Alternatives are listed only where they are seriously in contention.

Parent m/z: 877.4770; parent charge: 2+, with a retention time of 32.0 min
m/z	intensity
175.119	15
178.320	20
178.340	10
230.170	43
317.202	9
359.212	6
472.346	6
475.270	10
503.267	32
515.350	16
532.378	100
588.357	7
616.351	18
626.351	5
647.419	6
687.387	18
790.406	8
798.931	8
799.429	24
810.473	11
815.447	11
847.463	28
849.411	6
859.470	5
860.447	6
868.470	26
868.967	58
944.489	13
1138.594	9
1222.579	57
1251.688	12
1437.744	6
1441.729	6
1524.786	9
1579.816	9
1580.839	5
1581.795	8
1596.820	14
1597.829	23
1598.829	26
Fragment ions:
mz,ion
175.119,y1
230.170,cleaved tag
317.202,b1
475.270,a3
503.267,b3
515.350,y2-NH3
532.378,y2
588.357,a4
616.351,b4
626.351,y8++
687.387,b5
810.473,y4
815.447,b6
868.470,precursor-H2O++
868.967,precursor-NH3++
944.489,b7
1138.594,y7
1222.579,b9
1251.688,y8
1437.744,y10
Match: (tmt)-SGELAQEYDK(tmt)R, probability 99%
Chemical formula: C70[13C]8H126N18[15N]2O25
Bond coverage: 8 of 10
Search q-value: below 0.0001
Protein: Structural maintenance of chromosomes protein 1A (SMC1A, Q14683)
Protein positions: 161-171
Species: Homo sapiens
Neutral mass: 1752.939 Da

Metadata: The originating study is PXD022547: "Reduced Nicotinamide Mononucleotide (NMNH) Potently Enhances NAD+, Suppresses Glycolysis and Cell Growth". Material from Homo sapiens was analysed. Sample details: material: cultured cells. The sample was digested using trypsin. Which instrument and fragmentation? Orbitrap Fusion Lumos and HCD.